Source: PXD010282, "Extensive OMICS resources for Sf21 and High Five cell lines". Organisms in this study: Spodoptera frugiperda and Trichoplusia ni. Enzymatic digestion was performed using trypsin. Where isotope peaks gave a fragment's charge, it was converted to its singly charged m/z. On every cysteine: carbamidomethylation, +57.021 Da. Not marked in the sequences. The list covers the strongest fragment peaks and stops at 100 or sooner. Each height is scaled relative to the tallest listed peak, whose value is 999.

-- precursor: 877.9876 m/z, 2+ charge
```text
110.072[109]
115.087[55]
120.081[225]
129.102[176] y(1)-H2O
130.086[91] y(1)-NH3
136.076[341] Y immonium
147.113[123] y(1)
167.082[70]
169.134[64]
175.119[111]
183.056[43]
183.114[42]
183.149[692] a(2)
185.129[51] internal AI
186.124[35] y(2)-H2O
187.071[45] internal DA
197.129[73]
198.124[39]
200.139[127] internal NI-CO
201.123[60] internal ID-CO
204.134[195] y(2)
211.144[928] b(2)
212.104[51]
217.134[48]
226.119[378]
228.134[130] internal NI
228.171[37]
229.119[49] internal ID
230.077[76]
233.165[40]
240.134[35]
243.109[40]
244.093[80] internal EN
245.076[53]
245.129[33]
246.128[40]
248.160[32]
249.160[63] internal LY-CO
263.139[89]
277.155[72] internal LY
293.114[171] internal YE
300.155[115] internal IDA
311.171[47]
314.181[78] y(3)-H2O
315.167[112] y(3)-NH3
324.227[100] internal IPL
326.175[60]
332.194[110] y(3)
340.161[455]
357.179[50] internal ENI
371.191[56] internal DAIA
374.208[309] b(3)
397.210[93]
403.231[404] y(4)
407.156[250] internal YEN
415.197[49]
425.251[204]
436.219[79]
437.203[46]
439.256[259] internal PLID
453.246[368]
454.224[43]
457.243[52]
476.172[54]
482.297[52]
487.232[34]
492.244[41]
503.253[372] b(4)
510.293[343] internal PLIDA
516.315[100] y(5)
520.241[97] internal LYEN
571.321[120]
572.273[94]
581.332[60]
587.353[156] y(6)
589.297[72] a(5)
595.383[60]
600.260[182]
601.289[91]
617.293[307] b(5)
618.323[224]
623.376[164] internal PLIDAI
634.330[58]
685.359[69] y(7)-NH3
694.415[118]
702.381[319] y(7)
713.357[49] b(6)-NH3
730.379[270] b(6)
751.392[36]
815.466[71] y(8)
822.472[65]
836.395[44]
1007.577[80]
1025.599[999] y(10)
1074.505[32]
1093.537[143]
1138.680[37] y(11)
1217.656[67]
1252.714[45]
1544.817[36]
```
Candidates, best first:
#1 PLYENIPLIDAIAQGK: very strong, 99%
Formula: C81H131N19O24; Calculated mass: 1753.9614 Da; Mass error: -0.4 ppm; Backbone bonds with an ion: 13 of 15; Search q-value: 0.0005; Neutral mass: 1753.961 Da